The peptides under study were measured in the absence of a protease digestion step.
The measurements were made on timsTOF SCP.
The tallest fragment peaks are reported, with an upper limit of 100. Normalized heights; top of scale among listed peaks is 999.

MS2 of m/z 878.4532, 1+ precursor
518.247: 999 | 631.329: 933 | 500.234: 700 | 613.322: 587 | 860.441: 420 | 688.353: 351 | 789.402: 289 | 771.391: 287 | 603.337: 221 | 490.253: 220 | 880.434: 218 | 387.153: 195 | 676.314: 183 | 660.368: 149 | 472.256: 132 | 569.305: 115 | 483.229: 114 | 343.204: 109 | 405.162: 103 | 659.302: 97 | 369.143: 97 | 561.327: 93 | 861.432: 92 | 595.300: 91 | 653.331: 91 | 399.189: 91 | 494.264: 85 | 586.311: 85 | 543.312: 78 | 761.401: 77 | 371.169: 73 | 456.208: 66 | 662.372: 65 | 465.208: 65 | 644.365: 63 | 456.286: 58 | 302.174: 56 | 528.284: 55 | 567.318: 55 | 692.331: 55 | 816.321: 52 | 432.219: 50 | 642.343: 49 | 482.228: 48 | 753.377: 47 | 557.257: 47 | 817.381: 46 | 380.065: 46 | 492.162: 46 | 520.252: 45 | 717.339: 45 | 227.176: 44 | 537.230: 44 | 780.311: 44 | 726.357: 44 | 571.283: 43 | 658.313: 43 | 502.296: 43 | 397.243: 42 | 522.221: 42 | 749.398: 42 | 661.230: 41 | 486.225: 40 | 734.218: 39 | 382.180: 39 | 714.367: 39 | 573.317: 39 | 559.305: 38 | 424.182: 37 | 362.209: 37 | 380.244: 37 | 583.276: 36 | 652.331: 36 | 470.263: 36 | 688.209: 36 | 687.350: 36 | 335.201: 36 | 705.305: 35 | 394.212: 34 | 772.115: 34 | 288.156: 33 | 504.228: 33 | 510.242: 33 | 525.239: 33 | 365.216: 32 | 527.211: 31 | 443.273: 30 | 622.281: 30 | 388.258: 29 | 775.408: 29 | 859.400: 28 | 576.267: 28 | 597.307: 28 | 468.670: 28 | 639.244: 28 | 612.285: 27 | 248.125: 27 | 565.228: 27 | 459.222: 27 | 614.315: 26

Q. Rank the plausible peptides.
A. SETSLIGTA, probability 99%

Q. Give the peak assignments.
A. {"518.247": "b5", "631.329": "b6", "500.234": "b5-H2O", "613.322": "b6-H2O", "860.441": "prec-H2O", "688.353": "b7", "789.402": "b8", "771.391": "b8-H2O", "603.337": "a6", "490.253": "a5", "387.153": "b4-H2O", "343.204": "y4-H2O", "405.162": "b4", "561.327": "y6", "861.432": "prec-H2O 13C", "543.312": "y6-H2O", "761.401": "a8", "662.372": "y7", "644.365": "y7-H2O", "456.286": "y5-H2O", "302.174": "TSL internal", "227.176": "LI internal", "248.125": "y3", "614.315": "b6-H2O 13C"}

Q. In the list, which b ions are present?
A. b4, b5, b6, b7 and b8.

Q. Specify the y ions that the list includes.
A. y3, y6 and y7.

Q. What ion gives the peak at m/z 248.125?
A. Peak at m/z 248.125, assigned y3: the last 3 residues (GTA), charge 1+.